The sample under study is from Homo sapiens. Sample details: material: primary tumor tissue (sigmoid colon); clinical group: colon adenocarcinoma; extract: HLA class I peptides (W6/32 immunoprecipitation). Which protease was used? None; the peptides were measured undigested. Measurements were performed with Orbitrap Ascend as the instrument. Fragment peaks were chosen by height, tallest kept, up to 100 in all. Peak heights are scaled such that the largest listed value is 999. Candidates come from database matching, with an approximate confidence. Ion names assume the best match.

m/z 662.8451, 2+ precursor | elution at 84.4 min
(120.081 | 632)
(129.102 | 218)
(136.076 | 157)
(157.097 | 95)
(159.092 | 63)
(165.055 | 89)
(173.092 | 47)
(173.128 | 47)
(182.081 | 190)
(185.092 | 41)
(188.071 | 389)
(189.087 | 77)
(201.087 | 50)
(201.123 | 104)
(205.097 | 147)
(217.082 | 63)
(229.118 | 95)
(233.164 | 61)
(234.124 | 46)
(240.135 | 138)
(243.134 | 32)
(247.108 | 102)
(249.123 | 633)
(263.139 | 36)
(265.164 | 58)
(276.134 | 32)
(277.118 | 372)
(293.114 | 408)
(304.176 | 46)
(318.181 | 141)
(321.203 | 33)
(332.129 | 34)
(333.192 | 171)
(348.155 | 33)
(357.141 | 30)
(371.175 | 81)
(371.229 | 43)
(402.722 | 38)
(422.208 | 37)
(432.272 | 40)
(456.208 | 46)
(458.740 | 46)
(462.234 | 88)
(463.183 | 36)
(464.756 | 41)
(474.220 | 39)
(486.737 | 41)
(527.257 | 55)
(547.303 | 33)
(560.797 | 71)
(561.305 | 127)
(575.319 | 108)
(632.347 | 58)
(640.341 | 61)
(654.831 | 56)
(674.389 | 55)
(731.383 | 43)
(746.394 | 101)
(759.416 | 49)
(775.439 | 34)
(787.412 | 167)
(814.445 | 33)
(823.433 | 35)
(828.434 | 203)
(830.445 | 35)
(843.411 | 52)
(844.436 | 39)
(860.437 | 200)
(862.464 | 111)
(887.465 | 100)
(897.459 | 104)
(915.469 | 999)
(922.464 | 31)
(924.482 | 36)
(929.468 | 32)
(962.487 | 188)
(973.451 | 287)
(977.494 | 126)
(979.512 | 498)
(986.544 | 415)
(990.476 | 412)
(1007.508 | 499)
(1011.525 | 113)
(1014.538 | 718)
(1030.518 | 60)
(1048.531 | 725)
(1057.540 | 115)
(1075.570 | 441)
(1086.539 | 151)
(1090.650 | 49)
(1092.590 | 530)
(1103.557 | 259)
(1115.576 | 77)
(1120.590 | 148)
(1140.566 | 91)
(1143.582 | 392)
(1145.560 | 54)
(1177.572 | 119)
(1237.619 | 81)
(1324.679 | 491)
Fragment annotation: y1 = 205.097, y2 = 318.181, b2 = 304.176, b3 = 432.272, b5 = 632.347, b6 = 746.394, b7 = 860.437, b8 = 1007.508, b9 = 1120.590, b9++ = 560.797, b7-NH3 = 843.411, b7-NH3++ = 422.208, b8-NH3 = 990.476, b9-NH3 = 1103.557, a8 = 979.512, a9 = 1092.590, precursor = 1324.679, Imm-F = 120.081, Imm-W = 159.092
Candidates, best first:
- RFKEANNFLW (prob. 99%)
Explained intensity: 28%
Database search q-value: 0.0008
Protein's organism: Homo sapiens
Precursor neutral mass: 1323.676 Da
Order not shown by the fragments: R1-F2, E4-A5
Looks chimeric with: FEADSTVIEKW (2+), giving b2 = 277.118, y2 = 333.192, b3 = 348.155, y3 = 462.234, b4 = 463.183, y4 = 575.319, y5 = 674.389, y6 = 775.439, y7 = 862.464, y8 = 977.494, y9 = 1048.531, y10 = 1177.572